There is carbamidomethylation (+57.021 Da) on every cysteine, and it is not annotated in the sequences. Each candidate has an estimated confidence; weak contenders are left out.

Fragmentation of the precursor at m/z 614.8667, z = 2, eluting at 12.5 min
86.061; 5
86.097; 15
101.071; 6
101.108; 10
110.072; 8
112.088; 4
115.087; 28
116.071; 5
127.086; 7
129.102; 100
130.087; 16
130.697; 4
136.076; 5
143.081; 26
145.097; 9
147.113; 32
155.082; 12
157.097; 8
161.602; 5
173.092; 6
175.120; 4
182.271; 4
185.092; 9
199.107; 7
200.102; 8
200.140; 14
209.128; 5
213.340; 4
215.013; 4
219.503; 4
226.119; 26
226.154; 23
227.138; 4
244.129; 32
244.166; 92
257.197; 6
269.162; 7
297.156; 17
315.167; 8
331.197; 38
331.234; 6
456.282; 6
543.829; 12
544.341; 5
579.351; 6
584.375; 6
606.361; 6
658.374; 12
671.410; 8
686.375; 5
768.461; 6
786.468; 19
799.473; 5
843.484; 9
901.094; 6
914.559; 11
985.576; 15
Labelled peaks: y1 +K 147.113; y2 +P 244.166; y3 +S 331.197; y6 +DLV 658.374; y7 +K 786.468; y8 +K 914.559; y10^2 +TA 543.829; y11^2 +A 579.351; b2 +AA 143.081; b3 +T 244.129; b4 +A 315.167; b7 +KKD 686.375; b8 +L 799.473; b10 +VS 985.576; y1-H2O 129.102; y1-NH3 130.087; y2-H2O 226.154; y2-NH3 227.138; y7-H2O 768.461; b3-H2O 226.119; b4-H2O 297.156; a2 115.087; p-NH3^2 606.361; AT-CO internal 145.097; AT-H2O internal 155.082; SP-CO internal 157.097; AT internal 173.092; SP internal 185.092; AK internal 200.140; KK internal 257.197; KDLV internal 456.282; immonium L/I 86.097; immonium K 101.108
Peptide: AATAKKDLVSPK
ID confidence: 0.99
Error: +0.1 ppm; Backbone bonds with an ion: 11 of 11; Order not fixed by the main ion series: none

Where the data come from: Source organism: Rattus rattus. Sample details: material: limb bone; extract: acid-insoluble guanidine hydrochloride extract. Cleavage enzyme: trypsin. Tandem mass spectra were obtained on Q Exactive HF.